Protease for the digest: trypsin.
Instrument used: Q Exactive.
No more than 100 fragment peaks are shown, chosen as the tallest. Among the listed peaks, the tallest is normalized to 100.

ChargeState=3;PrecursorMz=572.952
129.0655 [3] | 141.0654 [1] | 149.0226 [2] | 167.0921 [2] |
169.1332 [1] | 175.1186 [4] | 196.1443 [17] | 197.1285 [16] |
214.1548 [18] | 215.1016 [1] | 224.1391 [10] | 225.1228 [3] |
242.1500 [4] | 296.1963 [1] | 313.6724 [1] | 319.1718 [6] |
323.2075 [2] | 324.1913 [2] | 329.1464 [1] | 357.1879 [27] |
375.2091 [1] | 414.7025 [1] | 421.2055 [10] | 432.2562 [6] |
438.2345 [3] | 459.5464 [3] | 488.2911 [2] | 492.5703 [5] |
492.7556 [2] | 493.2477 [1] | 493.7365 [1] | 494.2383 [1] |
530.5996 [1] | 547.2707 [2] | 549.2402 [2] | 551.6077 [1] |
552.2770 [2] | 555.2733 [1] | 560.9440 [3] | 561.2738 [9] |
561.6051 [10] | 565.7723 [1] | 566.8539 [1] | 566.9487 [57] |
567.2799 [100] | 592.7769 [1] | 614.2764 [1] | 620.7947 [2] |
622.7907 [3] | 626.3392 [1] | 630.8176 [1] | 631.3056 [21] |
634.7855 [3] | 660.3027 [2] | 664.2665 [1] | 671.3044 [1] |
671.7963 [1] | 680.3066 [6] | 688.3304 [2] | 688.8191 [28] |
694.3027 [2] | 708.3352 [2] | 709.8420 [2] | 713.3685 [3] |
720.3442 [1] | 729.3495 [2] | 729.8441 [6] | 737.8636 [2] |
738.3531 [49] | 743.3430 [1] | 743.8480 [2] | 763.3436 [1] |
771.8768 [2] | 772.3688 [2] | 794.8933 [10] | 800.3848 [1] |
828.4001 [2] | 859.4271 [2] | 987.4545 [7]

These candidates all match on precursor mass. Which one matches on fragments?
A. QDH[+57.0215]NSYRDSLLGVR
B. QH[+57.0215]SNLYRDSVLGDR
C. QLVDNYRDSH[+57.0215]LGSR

Selected: C, QLVDNYRDSH[+57.0215]LGSR.

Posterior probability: 0.90
Annotated peaks:
175.1186  y1
319.1718  y3
432.2562  y4
626.3392  y5
313.6724  y5++
713.3685  y6
357.1879  y6++
828.4001  y7
414.7025  y7++
492.7556  y8++
631.3056  y10++
688.8191  y11++
459.5464  y11+++
738.3531  y12++
492.5703  y12+++
794.8933  y13++
242.1500  b2
565.7723  y9-NH3++
622.7907  y10-NH3++
680.3066  y11-NH3++
729.3495  y12-H2O++
729.8441  y12-NH3++
224.1391  b2-H2O
225.1228  b2-NH3
323.2075  b3-H2O
324.1913  b3-NH3
438.2345  b4-H2O
552.2770  b5-H2O
987.4545  b8-NH3
493.7365  b8-H2O++
634.7855  b10-NH3++
214.1548  a2
566.9487  precursor-H2O+++
567.2799  precursor-NH3+++
215.1016  VD internal
329.1464  VDN internal
549.2402  DNYR internal
494.2383  b8-H2O++ M+1